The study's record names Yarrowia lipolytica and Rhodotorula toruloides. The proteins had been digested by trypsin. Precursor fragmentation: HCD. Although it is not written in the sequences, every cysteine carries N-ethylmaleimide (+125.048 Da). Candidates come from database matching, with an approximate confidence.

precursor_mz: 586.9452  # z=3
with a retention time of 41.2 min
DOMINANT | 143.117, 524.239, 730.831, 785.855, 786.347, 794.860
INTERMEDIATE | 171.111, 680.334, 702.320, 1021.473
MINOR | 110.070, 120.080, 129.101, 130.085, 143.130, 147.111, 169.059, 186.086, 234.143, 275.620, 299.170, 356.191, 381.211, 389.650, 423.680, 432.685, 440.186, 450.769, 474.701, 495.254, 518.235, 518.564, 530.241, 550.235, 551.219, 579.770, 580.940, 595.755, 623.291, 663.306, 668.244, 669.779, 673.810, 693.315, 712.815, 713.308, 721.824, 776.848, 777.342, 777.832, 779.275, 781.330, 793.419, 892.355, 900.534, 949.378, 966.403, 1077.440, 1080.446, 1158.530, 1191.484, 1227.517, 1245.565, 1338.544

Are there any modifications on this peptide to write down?
No modification to report.

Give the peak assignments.
imm. H = 110.070; imm. F = 120.080; y(1)-H2O = 129.101; y(1)-NH3 = 130.085; a(2) = 143.117; y(1) = 147.111; b(2) = 171.111; internal-QG = 186.086; y(2) = 234.143; b(3) = 299.170; b(4) = 356.191; y(3) = 381.211; b(9)-H2O²⁺ = 474.701; y(4) = 495.254; y(14)³⁺ = 530.241; y(9)²⁺ = 579.770; precursor-H2O³⁺ = 580.940; y(10)²⁺ = 623.291; y(6)-NH3 = 663.306; y(11)²⁺ = 673.810; y(6) = 680.334; y(12)-H2O²⁺ = 693.315; y(12)²⁺ = 702.320; y(13)-H2O²⁺ = 721.824; y(13)²⁺ = 730.831; y(14)-H2O²⁺ = 785.855; y(14)-NH3²⁺ = 786.347; y(7) = 793.419; y(14)²⁺ = 794.860; b(9)-NH3 = 949.378; b(9) = 966.403; y(8) = 1021.473; y(9) = 1158.530; y(10) = 1245.565

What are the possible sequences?
GIQGGTSHCLGQNFSK (confidence 99%)